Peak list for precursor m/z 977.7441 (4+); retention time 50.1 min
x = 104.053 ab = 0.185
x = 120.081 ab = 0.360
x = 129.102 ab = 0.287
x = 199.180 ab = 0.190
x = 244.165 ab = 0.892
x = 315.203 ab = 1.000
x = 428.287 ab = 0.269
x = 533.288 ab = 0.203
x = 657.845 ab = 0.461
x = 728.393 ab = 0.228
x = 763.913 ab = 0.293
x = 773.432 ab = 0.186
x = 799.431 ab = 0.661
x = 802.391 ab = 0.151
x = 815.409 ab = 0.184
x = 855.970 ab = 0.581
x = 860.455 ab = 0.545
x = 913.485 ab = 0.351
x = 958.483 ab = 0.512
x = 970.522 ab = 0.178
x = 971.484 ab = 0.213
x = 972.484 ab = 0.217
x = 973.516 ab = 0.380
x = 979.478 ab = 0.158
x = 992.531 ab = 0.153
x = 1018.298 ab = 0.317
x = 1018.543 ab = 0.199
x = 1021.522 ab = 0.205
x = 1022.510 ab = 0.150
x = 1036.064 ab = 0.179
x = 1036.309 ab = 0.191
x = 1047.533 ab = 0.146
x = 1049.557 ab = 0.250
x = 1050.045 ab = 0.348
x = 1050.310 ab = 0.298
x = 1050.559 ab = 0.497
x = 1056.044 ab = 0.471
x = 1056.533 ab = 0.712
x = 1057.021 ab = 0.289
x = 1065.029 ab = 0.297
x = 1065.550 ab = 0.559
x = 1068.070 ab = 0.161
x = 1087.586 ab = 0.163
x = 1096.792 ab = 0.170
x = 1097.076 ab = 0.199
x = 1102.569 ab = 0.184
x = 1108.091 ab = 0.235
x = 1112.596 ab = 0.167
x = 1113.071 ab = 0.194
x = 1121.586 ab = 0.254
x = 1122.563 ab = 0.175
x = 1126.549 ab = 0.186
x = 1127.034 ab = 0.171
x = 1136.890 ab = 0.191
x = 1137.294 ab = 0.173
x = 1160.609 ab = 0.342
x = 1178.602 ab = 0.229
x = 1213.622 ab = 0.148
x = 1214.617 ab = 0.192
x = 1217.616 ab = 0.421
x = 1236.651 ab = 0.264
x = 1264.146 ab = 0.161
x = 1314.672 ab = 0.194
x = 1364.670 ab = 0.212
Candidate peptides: {"RLQSGEMGVKGALQAAIDESSINSTFDELSDMVIAPK": "99%"}
Theoretical neutral mass: 3906.9343 Da | Precursor mass error: +3.3 ppm | Explained intensity: 55% | Backbone bonds with an ion: 20 of 36 | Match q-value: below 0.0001 | Observed mass: 3906.947 Da | Order taken from the database: R1-M7, G8-V9, K10-A12, L13-Q14, E19-S20, S24-T25, E28-L29, D31-V33, P36-K37
Fragment assignments:
244.165 y2 +PK
315.203 y3 +A
428.287 y4 +I
773.432 y7 +DMV
860.455 y8 +S
1102.569 y10 +EL
1217.616 y11 +D
1364.670 y12 +F
802.391 b7
958.483 b9 +GV
1214.617 b12 +KGA
728.393 b14 2+ +LQ
763.913 b15 2+ +A
799.431 b16 2+ +A
533.288 b16 3+
855.970 b17 2+ +I
913.485 b18 2+ +D
1021.522 b20 2+ +ES
1065.029 b21 2+ +S
1121.586 b22 2+ +I
1178.602 b23 2+ +N
129.102 y1-H2O
1056.044 b21-H2O 2+
1056.533 b21-NH3 2+
1113.071 b22-NH3 2+
1213.622 b24-NH3 2+
1264.146 b25-NH3 2+
104.053 immonium M
120.081 immonium F

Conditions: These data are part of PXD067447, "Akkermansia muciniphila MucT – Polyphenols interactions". The sample derives from Akkermansia muciniphila ATCC BAA-835. Recorded for this sample: strain: MucT (ATCC BAA-835); material: cells; medium: basal medium; treatment: vehicle control; time: 21 h. Digest: trypsin. The measurements used Orbitrap Exploris 480 as the mass spectrometer and HCD for fragmentation.